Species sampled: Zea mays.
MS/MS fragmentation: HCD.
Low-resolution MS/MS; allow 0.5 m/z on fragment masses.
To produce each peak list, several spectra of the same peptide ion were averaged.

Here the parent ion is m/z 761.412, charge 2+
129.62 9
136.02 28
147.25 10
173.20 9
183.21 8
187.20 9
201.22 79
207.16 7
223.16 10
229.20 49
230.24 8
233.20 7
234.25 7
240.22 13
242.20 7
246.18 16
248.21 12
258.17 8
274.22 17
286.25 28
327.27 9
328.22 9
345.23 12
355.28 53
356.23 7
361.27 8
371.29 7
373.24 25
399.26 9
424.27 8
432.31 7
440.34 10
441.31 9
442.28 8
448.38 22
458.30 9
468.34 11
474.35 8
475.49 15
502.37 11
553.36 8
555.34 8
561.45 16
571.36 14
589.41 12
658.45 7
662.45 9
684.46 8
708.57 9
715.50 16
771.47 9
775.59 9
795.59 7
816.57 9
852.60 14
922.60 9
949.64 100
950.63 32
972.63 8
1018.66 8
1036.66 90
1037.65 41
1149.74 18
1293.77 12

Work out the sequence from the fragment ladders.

Converting the precursor at m/z 761.412 (2+) to neutral mass gives 1520.809 Da.

y ions read from the C-terminal end; the starting point is water plus a proton (19.018):
y1 147.25: +128.23 = K/Q
y2 248.21: +100.96 = T
y3 361.27: +113.06 = L/I
y4 448.38: +87.11 = S
y5 561.45: +113.07 = L/I
y6 708.57: +147.12 = F
y7 795.59: +87.02 = S
y8 852.60: +57.01 = G
y9 949.64: +97.04 = P
y10 1036.66: +87.02 = S
y11 1149.74: +113.08 = L/I
y13 1293.77: +144.03 = a gap consistent with G + S
Spacing between the final y ion and MH+: 228.05 = a gap consistent with D + L/I, or E + V, or M + P, or N + N

b ladder as read from the N-terminus, with a proton (1.007) as the base:
b2 229.20: +228.19 = a gap consistent with D + L/I, or E + V, or M + P, or N + N
b3 286.25: +57.05 = G
b4 373.24: +86.99 = S

From these steps alone: <228.19>GSLSPGSFLSLT(K/Q). Read L as L or I.

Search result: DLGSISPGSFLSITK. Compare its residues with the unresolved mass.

228.19 = DL (calculated 228.111)
The peptide's calculated mass is 1520.809 Da.

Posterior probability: 0.99
Fragment ions:
y1: 147.25
a2: 201.22
b2: 229.20
y2: 248.21
a3: 258.17
b3: 286.25
a4: 345.23
b4-H2O: 355.28
y3: 361.27
b4: 373.24
y4: 448.38
a5: 458.30
b5-H2O: 468.34
y9++: 475.49
b6-H2O: 555.34
y5: 561.45
y6: 708.57
y7: 795.59
y8: 852.60
y9: 949.64
y9 iso1: 950.63
y10-H2O: 1018.66
y10: 1036.66
y10 iso1: 1037.65
y11: 1149.74
y13: 1293.77